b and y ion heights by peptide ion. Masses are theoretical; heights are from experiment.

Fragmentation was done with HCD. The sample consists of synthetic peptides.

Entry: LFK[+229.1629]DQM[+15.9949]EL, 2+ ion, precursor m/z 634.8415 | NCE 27
132.102 [1](y1)  261.160 [9](b2)  367.226 [4](b4++)
408.180 [40](y3)  431.255 [8](b5++)  504.773 [46](b6++)
536.238 [6](y4)  569.294 [100](b7++)  578.299 [22](y7++)
618.418 [39](b3)  651.265 [9](y5)  733.445 [37](b4)
861.503 [43](b5)  1008.539 [37](b6)  1155.592 [3](y7)

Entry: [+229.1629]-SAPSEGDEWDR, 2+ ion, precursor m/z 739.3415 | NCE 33
175.119 [100](y1)  290.146 [4](y2)  317.202 [51](b1)
388.239 [80](b2)  476.225 [31](y3)  545.725 [3](y9++)
572.324 [9](b4)  605.268 [95](y4)  701.367 [29](b5)
720.295 [3](y5)  758.388 [8](b6)  777.316 [32](y6)
873.415 [88](b7)  906.359 [3](y7)  993.391 [10](y8)
1002.458 [51](b8)  1090.444 [78](y9)  1161.481 [32](y10)
1188.537 [8](b9)  1303.564 [55](b10)

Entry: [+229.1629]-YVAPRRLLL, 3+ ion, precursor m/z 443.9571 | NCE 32
132.102 [24](y1)  245.186 [7](y2)  358.270 [6](y3)
384.266 [7](y6++)  393.234 [61](b1)  408.750 [8](b5++)
419.785 [4](y7++)  469.319 [12](y8++)  486.801 [11](b6++)
492.302 [100](b2)  514.371 [6](y4)  563.339 [33](b3)

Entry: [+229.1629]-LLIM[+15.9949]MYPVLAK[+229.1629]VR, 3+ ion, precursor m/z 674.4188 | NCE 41
175.119 [52](y1)  274.187 [6](y2)  343.254 [80](b1)
351.745 [9](y4++)  408.287 [8](y5++)  456.338 [95](b2)
506.347 [91](y7++)  569.422 [100](b3)  587.879 [16](y8++)
631.445 [5](y3)  702.482 [23](y4)  716.458 [19](b4)
726.917 [7](y10++)  815.566 [26](y5)  847.498 [21](b5)
914.635 [18](y6)  1010.562 [6](b6)  1011.688 [84](y7)
1174.751 [17](y8)

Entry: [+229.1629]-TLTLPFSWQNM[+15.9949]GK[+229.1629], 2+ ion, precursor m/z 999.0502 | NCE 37
331.218 [38](b1)  376.276 [37](y1)  433.297 [25](y2)
444.302 [40](b2)  545.350 [100](b3)  580.333 [3](y3)
658.434 [59](b4)  670.337 [1](y9++)  694.376 [4](y4)
755.486 [3](b5)  822.434 [3](y5)  902.555 [10](b6)
989.587 [8](b7)  1008.513 [2](y6)  1095.545 [4](y7)
1175.666 [3](b8)  1242.614 [2](y8)  1303.725 [5](b9)
1339.667 [9](y9)  1452.751 [2](y10)

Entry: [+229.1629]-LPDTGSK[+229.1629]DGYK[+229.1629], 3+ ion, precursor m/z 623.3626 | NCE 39
343.254 [100](b1)  376.276 [19](y1)  440.307 [2](b2)
534.826 [3](y5++)  539.339 [4](y2)  555.334 [28](b3)
578.342 [4](y6++)  579.350 [3](b7++)  596.361 [48](y3)
606.853 [6](y7++)  636.864 [11](b8++)  656.382 [2](b4)
657.377 [35](y8++)  665.374 [2](b9++)  711.387 [10](y4)
713.403 [2](b5)  714.890 [3](y9++)  763.417 [48](y10++)
800.435 [1](b6)

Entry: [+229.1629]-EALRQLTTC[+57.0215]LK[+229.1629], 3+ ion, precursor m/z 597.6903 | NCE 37
325.199 [11](y3++)  350.221 [48](b4++)  359.213 [26](b1)
376.276 [100](y1)  414.250 [15](b5++)  430.250 [33](b2)
489.360 [56](y2)  521.316 [12](b7++)  543.334 [33](b3)
624.868 [11](y8++)  649.390 [64](y3)  651.856 [33](b9++)
681.410 [13](y9++)  699.435 [15](b4)  708.398 [23](b10++)
716.929 [50](y10++)  750.438 [81](y4)  851.486 [65](y5)
940.578 [11](b6)  964.570 [19](y6)  1092.628 [20](y7)
1415.788 [11](b10)

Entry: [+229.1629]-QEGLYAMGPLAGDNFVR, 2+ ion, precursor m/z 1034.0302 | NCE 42
175.119 [72](y1)  274.187 [11](y2)  358.229 [61](b1)
421.256 [11](y3)  487.271 [44](b2)  535.299 [100](y4)
544.293 [70](b3)  650.326 [3](y5)  657.377 [58](b4)
707.347 [8](y6)  778.384 [7](y7)  820.440 [44](b5)
891.468 [38](y8)  988.521 [9](y9)  1022.518 [12](b7)
1045.542 [9](y10)  1079.539 [19](b8)  1176.583 [7](y11)
1247.620 [8](y12)  1410.683 [5](y13)  1580.789 [4](y15)
1709.832 [2](y16)

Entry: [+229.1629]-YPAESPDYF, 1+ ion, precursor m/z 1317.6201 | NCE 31
329.150 [8](y2)  393.234 [100](b1)  490.286 [10](b2)
541.229 [25](y4)  561.323 [26](b3)  628.261 [9](y5)
690.366 [80](b4)  777.398 [55](b5)  925.394 [30](y8)
989.478 [53](b7)  1152.541 [11](b8)

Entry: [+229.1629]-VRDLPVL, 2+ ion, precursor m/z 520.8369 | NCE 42
132.102 [19](y1)  231.170 [11](y2)  328.223 [17](y3)
329.239 [11](b1)  357.229 [34](b4++)  405.755 [100](b5++)
455.290 [13](b6++)  485.340 [8](b2)  600.367 [30](b3)
712.435 [4](y6)  713.451 [15](b4)  810.503 [4](b5)

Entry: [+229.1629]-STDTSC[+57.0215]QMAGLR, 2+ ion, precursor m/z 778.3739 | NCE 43
175.119 [98](y1)  317.202 [33](b1)  416.262 [25](y4)
418.250 [13](b2)  533.277 [99](b3)  547.302 [17](y5)
634.325 [41](b4)  721.357 [46](b5)  835.391 [15](y7)
881.387 [31](b6)  922.423 [18](y8)  1009.446 [53](b7)
1023.471 [100](y9)  1381.629 [19](b11)

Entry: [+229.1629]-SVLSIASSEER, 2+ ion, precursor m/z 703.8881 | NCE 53
175.119 [100](y1)  304.162 [33](y2)  317.202 [97](b1)
416.271 [59](b2)  433.204 [2](y3)  520.236 [3](y4)
529.355 [44](b3)  607.268 [2](y5)  616.387 [48](b4)
678.305 [3](y6)  729.471 [5](b5)  800.508 [3](b6)
878.421 [2](y8)  991.505 [1](y9)

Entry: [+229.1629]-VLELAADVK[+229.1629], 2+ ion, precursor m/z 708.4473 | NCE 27
329.239 [45](b1)  376.276 [51](y1)  442.323 [21](b2)
475.344 [100](y2)  571.365 [39](b3)  590.371 [16](y3)
661.408 [27](y4)  684.449 [35](b4)  732.445 [49](y5)
755.486 [26](b5)  826.524 [16](b6)  845.529 [43](y6)
941.551 [83](b7)  974.572 [14](y7)  1040.619 [19](b8)
1087.656 [43](y8)

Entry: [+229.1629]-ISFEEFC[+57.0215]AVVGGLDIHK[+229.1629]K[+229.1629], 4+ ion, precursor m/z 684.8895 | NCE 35
343.254 [5](b1)  367.270 [3](y2++)  376.276 [11](y1)
404.601 [1](y6+++)  423.608 [1](y7+++)  430.286 [4](b2)
435.800 [14](y3++)  442.615 [4](y8+++)  475.638 [7](y9+++)
492.342 [26](y4++)  508.661 [2](y10+++)  549.855 [10](y5++)
577.355 [9](b3)  606.397 [5](y6++)  634.908 [20](y7++)
663.419 [100](y8++)  706.397 [25](b4)  712.953 [87](y9++)
733.534 [6](y2)  762.487 [31](y10++)  798.006 [23](y11++)
835.440 [67](b5)  870.593 [5](y3)  878.021 [9](y12++)
951.555 [2](y13++)  982.508 [26](b6)  1098.703 [1](y5)
1142.539 [10](b7)  1213.576 [20](b8)  1268.809 [3](y7)
1312.645 [6](b9)  1325.831 [1](y8)